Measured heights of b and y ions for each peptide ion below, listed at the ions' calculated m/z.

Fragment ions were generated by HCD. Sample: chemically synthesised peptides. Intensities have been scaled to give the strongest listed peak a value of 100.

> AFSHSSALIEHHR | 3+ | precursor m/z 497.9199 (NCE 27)
175.119|16 <y1>
219.113|18 <b2>
225.122|17 <y3++>
289.643|8 <y4++>
306.145|3 <b3>
312.178|17 <y2>
346.185|14 <y5++>
401.198|2 <b8++>
402.727|6 <y6++>
438.246|3 <y7++>
443.204|4 <b4>
449.237|34 <y3>
481.762|10 <y8++>
525.278|42 <y9++>
530.236|3 <b5>
578.279|50 <y4>
590.791|6 <b11++>
593.807|36 <y10++>
617.268|3 <b6>
637.323|100 <y11++>
659.320|5 <b12++>
688.305|20 <b7>
691.363|22 <y5>
710.858|8 <y12++>
801.389|32 <b8>
804.448|5 <y6>
875.485|3 <y7>
914.473|6 <b9>
962.517|6 <y8>
1043.516|6 <b10>
1049.549|9 <y9>
1180.575|2 <b11>

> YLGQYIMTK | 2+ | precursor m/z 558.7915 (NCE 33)
147.113|18 <y1>
248.160|17 <y2>
277.155|21 <b2>
334.176|4 <b3>
379.201|30 <y3>
462.235|15 <b4>
492.285|15 <y4>
655.348|19 <y5>
783.407|5 <y6>
840.428|100 <y7>
953.512|21 <y8>

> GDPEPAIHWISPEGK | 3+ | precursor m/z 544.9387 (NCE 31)
147.113|4 <y1>
173.056|9 <b2>
204.134|15 <y2>
270.108|1 <b3>
333.177|1 <y3>
399.151|1 <b4>
430.230|12 <y4>
477.246|10 <y8++>
517.262|15 <y5>
533.788|4 <y9++>
569.306|3 <y10++>
617.833|100 <y11++>
630.346|12 <y6>
682.354|4 <y12++>
730.880|9 <y13++>
816.425|16 <y7>
953.484|10 <y8>
1066.568|1 <y9>
1234.658|4 <y11>

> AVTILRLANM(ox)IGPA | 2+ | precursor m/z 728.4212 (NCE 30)
171.113|8 <b2>
187.108|100 <y2>
244.129|56 <y3>
272.160|9 <b3>
357.213|7 <y4>
385.245|4 <b4>
476.801|6 <b9++>
498.329|3 <b5>
504.249|2 <y5>
550.318|18 <b10++>
618.292|4 <y6>
635.371|2 <b12++>
654.430|9 <b6>
767.514|6 <b7>
838.551|22 <b8>
952.594|13 <b9>
958.514|6 <y9>
1071.598|5 <y10>
1099.629|24 <b10>
1212.713|33 <b11>
1269.735|42 <b12>
1285.730|4 <y12>